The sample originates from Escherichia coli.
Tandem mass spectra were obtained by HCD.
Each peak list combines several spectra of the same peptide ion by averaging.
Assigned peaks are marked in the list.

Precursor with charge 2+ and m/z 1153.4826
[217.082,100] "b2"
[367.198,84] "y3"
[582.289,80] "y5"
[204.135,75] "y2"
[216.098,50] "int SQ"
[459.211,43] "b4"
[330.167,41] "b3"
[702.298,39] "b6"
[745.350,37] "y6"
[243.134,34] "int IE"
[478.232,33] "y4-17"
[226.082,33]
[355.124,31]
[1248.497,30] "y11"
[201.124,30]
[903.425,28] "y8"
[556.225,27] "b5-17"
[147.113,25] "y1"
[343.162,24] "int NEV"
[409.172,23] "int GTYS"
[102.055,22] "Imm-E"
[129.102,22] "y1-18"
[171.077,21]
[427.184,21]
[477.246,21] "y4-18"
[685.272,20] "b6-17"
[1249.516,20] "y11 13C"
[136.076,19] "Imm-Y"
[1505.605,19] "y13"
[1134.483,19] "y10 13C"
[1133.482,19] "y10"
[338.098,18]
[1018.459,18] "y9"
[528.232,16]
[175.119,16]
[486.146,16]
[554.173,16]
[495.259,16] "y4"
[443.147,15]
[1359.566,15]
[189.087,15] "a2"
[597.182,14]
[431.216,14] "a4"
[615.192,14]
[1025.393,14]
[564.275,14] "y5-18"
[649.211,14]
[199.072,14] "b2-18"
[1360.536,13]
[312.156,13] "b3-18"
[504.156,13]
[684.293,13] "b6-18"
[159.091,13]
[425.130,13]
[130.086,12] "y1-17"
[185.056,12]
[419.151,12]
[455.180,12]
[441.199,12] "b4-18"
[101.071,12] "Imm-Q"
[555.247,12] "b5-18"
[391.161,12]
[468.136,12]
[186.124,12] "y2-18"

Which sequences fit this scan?
1) TDIENEVEQN(deam)DDGTYSQYGK (confidence 99%)

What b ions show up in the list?
b2, b3, b4 and b6.

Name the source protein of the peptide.
Catecholate siderophore receptor Fiu (fiu, P75780), residues 591 to 610.

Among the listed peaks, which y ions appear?
y1, y2, y3, y4, y5, y6, y8, y9, y10, y11 and y13.

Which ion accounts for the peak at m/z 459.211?
m/z 459.211 is identified as b4, representing the first 4 residues (TDIE), charge 1+.